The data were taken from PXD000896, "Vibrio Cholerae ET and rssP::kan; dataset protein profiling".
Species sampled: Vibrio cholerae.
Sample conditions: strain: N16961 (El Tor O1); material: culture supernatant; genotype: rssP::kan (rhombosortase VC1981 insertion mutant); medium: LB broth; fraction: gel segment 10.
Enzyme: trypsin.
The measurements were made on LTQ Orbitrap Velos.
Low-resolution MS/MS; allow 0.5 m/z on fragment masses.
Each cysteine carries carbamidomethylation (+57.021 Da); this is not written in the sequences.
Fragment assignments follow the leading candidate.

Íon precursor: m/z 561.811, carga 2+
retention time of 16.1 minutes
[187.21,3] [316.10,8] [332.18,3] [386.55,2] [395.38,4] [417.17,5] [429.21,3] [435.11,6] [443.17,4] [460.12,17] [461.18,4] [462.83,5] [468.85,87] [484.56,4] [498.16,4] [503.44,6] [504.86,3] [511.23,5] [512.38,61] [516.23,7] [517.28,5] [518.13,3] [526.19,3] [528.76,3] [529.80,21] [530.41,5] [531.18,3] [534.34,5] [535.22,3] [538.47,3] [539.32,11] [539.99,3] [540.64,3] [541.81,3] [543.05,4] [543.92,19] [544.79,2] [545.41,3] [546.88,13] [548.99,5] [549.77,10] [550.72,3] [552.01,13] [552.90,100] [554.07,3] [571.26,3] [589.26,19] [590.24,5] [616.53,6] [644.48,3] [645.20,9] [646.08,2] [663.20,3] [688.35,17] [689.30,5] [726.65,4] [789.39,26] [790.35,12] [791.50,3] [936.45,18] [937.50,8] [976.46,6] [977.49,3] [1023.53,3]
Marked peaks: 316.10 (b3-H2O), 332.18 (y3), 417.17 (b4-H2O), 435.11 (b4), 443.17 (y4-NH3), 460.12 (y4), 461.18 (y4 13C), 468.85 (y8++), 512.38 (y9++), 516.23 (b5-H2O), 534.34 (b5), 552.90 (precursor-H2O++), 571.26 (y5-H2O), 589.26 (y5), 590.24 (y5 13C), 645.20 (b6-H2O), 646.08 (b6-H2O 13C), 663.20 (b6), 688.35 (y6), 689.30 (y6 13C), 789.39 (y7), 790.35 (y7 13C), 936.45 (y8), 937.50 (y8 13C), 976.46 (b9), 977.49 (b9 13C), 1023.53 (y9)
Plausible peptides:
- VSFTVEQGKK (99%)
Modifications: none | Matched intensity: 69% | Cleavages seen: 8 of 9 | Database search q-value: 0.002